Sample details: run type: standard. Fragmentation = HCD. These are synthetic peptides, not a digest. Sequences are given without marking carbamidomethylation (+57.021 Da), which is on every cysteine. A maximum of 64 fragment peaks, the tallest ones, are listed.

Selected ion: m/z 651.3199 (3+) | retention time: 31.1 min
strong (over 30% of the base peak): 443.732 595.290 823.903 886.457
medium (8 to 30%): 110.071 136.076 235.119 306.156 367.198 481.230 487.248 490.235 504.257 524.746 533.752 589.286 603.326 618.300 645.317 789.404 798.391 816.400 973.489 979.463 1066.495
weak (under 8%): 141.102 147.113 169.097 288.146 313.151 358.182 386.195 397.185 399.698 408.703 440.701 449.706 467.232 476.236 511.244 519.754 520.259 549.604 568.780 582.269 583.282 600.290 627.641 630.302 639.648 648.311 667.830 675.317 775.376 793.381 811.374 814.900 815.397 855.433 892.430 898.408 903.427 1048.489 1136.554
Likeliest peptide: APHPGASPTYSPWVHGYK (very high, 98%)
Molecular formula: C92H126N24O24 | Mass error: +0.1 ppm | Share of listed intensity explained: 87% | Bonds covered: 14 of 17 | Observed mass: 1950.938 Da
Marked peaks:
110.071: Imm-H
136.076: Imm-Y
141.102: a(2)
147.113: y(1)
169.097: b(2)
235.119: internal PH
288.146: b(3)-H2O
306.156: b(3)
313.151: internal PGAS
358.182: b(8)++
367.198: y(3)
399.698: b(9)-H2O++
408.703: b(9)++
443.732: y(7)++
481.230: b(10)-H2O++
487.248: y(8)++
490.235: b(10)++
504.257: y(4)
524.746: b(11)-H2O++
533.752: b(11)++
549.604: y(15)+++
568.780: y(9)++
595.290: y(16)+++
600.290: b(7)-H2O
603.326: y(5)
618.300: b(7)
627.641: y(17)+++
645.317: parent-H2O+++
667.830: y(11)++
675.317: b(13)++
775.376: y(14)++
789.404: y(6)
793.381: b(15)++
798.391: b(9)-H2O
814.900: y(15)-H2O++
815.397: y(15)-H2O++ iso1
816.400: b(9)
823.903: y(15)++
886.457: y(7)
892.430: y(16)++
903.427: b(17)++
973.489: y(8)
979.463: b(10)
1048.489: b(11)-H2O
1066.495: b(11)
1136.554: y(9)